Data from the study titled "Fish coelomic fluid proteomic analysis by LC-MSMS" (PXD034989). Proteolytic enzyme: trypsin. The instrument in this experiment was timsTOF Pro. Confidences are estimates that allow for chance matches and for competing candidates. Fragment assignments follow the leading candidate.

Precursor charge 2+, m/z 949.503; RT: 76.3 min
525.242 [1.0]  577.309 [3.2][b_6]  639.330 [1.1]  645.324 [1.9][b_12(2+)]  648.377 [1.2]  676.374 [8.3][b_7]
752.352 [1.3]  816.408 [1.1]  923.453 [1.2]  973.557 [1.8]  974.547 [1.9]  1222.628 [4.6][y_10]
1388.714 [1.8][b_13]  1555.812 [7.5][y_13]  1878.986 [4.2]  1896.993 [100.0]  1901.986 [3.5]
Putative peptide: GTLAPHVPWQAMVYLSK (prob. 0.90)
Formula: C89H136N22O22S
Calculated monoisotopic mass: 1896.9920 Da
Backbone bonds with an ion: 5 of 16
Precursor neutral mass: 1896.991 Da